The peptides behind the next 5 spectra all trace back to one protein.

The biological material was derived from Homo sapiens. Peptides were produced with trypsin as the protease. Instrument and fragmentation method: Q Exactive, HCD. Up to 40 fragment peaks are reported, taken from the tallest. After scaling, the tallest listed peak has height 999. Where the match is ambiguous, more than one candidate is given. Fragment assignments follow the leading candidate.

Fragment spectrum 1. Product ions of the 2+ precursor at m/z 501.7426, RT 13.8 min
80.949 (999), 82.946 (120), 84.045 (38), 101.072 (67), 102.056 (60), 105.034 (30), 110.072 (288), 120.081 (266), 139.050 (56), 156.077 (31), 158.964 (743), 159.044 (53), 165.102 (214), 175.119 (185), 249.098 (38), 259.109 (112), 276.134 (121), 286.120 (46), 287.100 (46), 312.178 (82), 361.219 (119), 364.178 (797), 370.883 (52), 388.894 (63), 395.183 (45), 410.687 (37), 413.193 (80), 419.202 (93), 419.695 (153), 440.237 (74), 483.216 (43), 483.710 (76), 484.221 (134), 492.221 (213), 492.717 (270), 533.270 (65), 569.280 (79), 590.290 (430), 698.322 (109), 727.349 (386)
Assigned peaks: 175.119 (y1 +R), 361.219 (y3 +VS), 533.270 (y5 +GD), 590.290 (y6 +G), 727.349 (y7 +H), 364.178 (y7 2+), 276.134 (b2 +FQ), 413.193 (b3 +H), 419.202 (y8-H2O 2+), 419.695 (y8-NH3 2+), 259.109 (b2-NH3), 395.183 (b3-H2O), 84.045 (imm Q-NH3), 101.072 (imm Q), 110.072 (imm H), 120.081 (imm F)
Likeliest peptide: FQHGGDVSR
Match confidence: 0.99
Close rivals: none found

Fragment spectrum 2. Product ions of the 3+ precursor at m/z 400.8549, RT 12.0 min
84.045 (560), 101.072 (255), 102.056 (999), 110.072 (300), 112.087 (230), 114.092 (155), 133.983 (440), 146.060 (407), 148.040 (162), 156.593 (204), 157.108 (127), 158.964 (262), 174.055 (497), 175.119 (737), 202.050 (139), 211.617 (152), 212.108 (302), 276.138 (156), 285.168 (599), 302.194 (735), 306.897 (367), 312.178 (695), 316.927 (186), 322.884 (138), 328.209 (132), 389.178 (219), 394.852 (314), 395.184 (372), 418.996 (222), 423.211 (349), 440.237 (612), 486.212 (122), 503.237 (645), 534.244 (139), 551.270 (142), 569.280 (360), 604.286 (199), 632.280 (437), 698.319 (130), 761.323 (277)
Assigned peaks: 175.119 (y1 +R), 312.178 (y2 +H), 156.593 (y2 2+), 440.237 (y3 +Q), 569.280 (y4 +E), 698.319 (y5 +E), 285.168 (b2 +RQ), 503.237 (b3 +W(diox)), 632.280 (b4 +E), 761.323 (b5 +E), 157.108 (y1-H2O), 423.211 (y3-NH3), 212.108 (y3-NH3 2+), 551.270 (y4-H2O), 276.138 (y4-H2O 2+), 486.212 (b3-NH3), 604.286 (a4), 394.852 (precursor-H2O 3+), 395.184 (precursor-NH3 3+), 84.045 (imm E-H2O), 101.072 (imm Q), 102.056 (imm E), 110.072 (imm H), 112.087 (imm R-NH3)
Likeliest peptide: RQW(diox)EEQHR
Match confidence: 0.90
Close rivals: none found

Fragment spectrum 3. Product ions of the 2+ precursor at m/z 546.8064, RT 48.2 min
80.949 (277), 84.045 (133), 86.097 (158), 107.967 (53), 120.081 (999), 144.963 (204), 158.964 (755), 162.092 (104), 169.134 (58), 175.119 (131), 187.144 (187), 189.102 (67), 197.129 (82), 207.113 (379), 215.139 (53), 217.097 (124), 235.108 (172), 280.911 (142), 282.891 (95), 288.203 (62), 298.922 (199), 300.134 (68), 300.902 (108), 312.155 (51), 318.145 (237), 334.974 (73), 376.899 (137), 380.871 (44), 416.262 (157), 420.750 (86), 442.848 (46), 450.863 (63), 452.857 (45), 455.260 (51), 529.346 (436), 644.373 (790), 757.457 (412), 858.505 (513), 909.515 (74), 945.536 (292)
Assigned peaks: 175.119 (y1 +R), 288.203 (y2 +L), 416.262 (y3 +Q), 529.346 (y4 +I), 644.373 (y5 +D), 757.457 (y6 +L), 858.505 (y7 +T), 945.536 (y8 +S), 235.108 (b2 +FS), 420.750 (y7-H2O 2+), 217.097 (b2-H2O), 318.145 (b3-H2O), 207.113 (a2), 187.144 (int(TL-CO)), 197.129 (int(TL-H2O)), 215.139 (int(TL)), 84.045 (imm Q-NH3), 86.097 (imm L/I), 120.081 (imm F)
Likeliest peptide: FSTLDIQLR
Match confidence: 0.99
Close rivals: none found

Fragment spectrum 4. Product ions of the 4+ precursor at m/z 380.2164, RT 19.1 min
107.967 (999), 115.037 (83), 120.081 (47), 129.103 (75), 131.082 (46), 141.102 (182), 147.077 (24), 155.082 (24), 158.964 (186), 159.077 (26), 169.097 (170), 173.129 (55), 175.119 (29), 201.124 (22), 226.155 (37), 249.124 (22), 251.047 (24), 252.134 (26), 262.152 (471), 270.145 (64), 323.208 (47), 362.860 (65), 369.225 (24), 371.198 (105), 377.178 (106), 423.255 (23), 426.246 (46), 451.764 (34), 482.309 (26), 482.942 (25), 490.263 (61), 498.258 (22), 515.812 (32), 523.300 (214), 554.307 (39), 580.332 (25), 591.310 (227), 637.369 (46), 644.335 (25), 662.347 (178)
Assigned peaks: 175.119 (y1 +R), 369.225 (y3 +PP), 426.246 (y4 +G), 523.300 (y5 +P), 262.152 (y5 2+), 423.255 (y8 2+ +PPK), 451.764 (y9 2+ +G), 515.812 (y10 2+ +K), 580.332 (y11 2+ +E), 482.942 (y14 3+ +SSL), 159.077 (b2 +AS), 131.082 (a2), 252.134 (int(GPP)), 323.208 (int(PPK))
Likeliest peptide: ASSLEKGPPKPGPPR
Match confidence: 0.99
Close rivals: none found

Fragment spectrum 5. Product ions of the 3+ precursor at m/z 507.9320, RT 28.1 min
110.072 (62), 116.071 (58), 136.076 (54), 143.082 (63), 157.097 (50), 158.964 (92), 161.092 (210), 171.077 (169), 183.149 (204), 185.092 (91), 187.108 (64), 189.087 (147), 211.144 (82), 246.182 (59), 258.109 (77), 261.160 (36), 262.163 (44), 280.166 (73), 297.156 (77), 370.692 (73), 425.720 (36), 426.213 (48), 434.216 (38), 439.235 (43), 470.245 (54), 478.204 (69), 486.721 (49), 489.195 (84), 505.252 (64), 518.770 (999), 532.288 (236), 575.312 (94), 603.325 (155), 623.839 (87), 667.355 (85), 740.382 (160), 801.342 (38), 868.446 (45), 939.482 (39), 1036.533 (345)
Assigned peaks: 532.288 (y4), 603.325 (y5 +A), 740.382 (y6 +H), 370.692 (y6 2+), 868.446 (y7 +Q), 939.482 (y8 +A), 470.245 (y8 2+), 1036.533 (y9 +P), 518.770 (y9 2+), 575.312 (y10 2+ +I), 623.839 (y11 2+ +P), 667.355 (y12 2+ +S), 189.087 (b2 +TS), 426.213 (y7-NH3 2+), 171.077 (b2-H2O), 258.109 (b3-H2O), 161.092 (a2), 157.097 (int(SP-CO)), 183.149 (int(PI-CO)), 185.092 (int(SP)), 211.144 (int(PI)), 297.156 (int(PAQ)), 434.216 (int(PAQH)), 505.252 (int(PAQHA)), 110.072 (imm H), 136.076 (imm Y)
Likeliest peptide: TSSPIPAQHAPRPY
Match confidence: 0.99
Close rivals: none found

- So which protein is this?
  E3 ubiquitin-protein ligase RNF31 (RNF31, Q96EP0).

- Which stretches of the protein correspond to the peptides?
  TSSPIPAQHAPRPY (435-448), ASSLEKGPPKPGPPR (449-463), FQHGGDVSR (599-607), FSTLDIQLR (762-770), RQWEEQHR (830-837).

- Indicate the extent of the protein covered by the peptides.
  Covered: 55 of 1072 residues = 5%.